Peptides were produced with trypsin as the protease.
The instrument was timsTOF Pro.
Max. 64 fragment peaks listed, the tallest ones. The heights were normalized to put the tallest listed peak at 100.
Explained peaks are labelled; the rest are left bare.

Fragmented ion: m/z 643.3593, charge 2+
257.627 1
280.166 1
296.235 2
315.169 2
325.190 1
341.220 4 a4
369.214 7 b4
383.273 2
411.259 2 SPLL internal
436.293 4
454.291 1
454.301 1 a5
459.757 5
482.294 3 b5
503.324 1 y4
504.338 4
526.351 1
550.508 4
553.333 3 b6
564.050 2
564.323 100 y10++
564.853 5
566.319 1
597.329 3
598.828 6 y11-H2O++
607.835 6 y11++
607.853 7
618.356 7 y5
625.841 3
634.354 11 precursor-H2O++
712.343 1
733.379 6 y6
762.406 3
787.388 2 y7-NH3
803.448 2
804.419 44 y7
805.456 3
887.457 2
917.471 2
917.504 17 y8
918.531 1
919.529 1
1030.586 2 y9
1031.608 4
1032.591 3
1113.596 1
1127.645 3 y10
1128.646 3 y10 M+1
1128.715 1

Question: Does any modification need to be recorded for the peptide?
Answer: No, none to report.

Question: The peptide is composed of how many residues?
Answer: A total of 12 residues.

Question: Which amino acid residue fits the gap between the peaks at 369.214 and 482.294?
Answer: Measured gap 113.080 versus residue mass 113.084: a match to leucine or isoleucine (L/I).

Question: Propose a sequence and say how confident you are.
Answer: ASPLLADDSKLR
Confidence: 0.99
Close rivals: none